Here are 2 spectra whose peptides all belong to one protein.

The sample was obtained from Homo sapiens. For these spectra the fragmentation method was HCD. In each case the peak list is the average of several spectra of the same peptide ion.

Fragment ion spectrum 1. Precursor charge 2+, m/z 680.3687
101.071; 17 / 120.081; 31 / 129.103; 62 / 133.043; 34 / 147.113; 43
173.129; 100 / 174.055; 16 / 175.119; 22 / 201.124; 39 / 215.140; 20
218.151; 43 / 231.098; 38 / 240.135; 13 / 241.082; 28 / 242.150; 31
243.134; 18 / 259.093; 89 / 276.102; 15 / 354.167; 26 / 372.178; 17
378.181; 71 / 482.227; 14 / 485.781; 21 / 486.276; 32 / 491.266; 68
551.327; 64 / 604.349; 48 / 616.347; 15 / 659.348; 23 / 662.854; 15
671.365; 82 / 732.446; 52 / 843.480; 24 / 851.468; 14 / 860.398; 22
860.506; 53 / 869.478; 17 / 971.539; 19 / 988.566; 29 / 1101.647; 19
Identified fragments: imm(Q) at 101.071; y1-H2O at 129.103; imm(C(cam)) at 133.043; y1 at 147.113; y2-NH3 at 201.124; EL-CO internal at 215.140; y2 at 218.151; a2 at 231.098; b2-H2O at 241.082; LQ internal at 242.150; EL internal at 243.134; b2 at 259.093; b3-H2O at 354.167; b3 at 372.178; y3 at 378.181; b4-H2O at 482.227; y8-NH3 2+ at 486.276; y4 at 491.266; y9 2+ at 551.327; y5 at 604.349; p-H2O 2+ at 671.365; y6 at 732.446; y7-NH3 at 843.480; b7-H2O at 851.468; y7 at 860.506; b7 at 869.478; y8-NH3 at 971.539; y8 at 988.566; y9 at 1101.647
Candidate sequences:
- EELQQKILC(cam)AK	confident

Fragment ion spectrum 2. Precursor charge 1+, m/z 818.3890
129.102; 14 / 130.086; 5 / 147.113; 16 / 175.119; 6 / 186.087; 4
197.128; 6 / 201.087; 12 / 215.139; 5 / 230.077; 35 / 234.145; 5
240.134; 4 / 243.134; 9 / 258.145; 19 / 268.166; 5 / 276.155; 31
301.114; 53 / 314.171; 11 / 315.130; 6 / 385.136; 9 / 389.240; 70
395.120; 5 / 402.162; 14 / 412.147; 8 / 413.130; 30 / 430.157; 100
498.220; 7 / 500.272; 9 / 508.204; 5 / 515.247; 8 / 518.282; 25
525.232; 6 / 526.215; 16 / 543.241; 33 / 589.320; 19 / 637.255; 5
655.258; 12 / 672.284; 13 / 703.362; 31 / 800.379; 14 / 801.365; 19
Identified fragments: y1-H2O at 129.102; y1 at 147.113; NA internal at 186.087; AE internal at 201.087; EL-CO internal at 215.139; b2 at 230.077; EL internal at 243.134; y2-H2O at 258.145; y2 at 276.155; b3 at 301.114; AEL internal at 314.171; NAE internal at 315.130; y3 at 389.240; a4 at 402.162; b4-H2O at 412.147; b4-NH3 at 413.130; b4 at 430.157; y4-H2O at 500.272; a5 at 515.247; y4 at 518.282; b5-H2O at 525.232; b5-NH3 at 526.215; b5 at 543.241; y5 at 589.320; b6-NH3 at 655.258; b6 at 672.284; y6 at 703.362; p-H2O at 800.379; p-NH3 at 801.365
Candidate sequences:
- DNAELEK	confident

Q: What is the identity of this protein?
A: Keratin, type I cuticular Ha4 (KRT34, O76011).

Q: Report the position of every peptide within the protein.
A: DNAELEK (80-86), EELQQKILCAK (111-121).

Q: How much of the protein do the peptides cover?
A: 18 out of 394 residues (5%).